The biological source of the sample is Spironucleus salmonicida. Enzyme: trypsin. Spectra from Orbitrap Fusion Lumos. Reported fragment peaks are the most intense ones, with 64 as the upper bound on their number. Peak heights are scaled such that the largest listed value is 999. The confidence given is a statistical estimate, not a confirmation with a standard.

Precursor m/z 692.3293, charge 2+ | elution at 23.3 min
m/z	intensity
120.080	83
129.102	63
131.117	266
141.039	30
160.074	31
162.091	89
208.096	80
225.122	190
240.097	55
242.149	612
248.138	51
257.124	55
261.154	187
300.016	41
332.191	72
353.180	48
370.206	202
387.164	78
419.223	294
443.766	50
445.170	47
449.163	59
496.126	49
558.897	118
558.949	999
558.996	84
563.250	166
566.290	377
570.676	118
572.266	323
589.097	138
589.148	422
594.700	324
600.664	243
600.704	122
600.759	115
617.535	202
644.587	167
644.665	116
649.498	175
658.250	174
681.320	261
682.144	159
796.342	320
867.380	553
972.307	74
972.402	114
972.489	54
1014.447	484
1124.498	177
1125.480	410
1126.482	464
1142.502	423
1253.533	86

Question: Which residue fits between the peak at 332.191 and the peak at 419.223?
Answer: Delta = 87.032; match: serine (S) (residue mass 87.032).

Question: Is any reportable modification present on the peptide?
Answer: Negative.

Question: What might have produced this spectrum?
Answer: LQQFADDFSANK (99%)

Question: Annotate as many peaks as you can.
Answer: 120.080 [immonium F], 129.102 [y1-H2O], 225.122 [b2-NH3], 242.149 [b2], 257.124 [internal QQ], 261.154 [y2], 332.191 [y3], 353.180 [b3-NH3], 370.206 [b3], 419.223 [y4], 449.163 [internal FADD], 566.290 [y5], 681.320 [y6], 796.342 [y7], 867.380 [y8], 1014.447 [y9], 1124.498 [y10-H2O], 1125.480 [y10-NH3], 1126.482 [y10-NH3 iso1], 1142.502 [y10], 1253.533 [y11-NH3]

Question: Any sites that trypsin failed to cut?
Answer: Missed sites: 0.

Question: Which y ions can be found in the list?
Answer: y2, y3, y4, y5, y6, y7, y8, y9 and y10.

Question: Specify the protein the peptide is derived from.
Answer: EF-hand domain-containing protein (SS50377_21861, A0A9P8LYD6), residues 497 to 508 (shared; other genes: 1).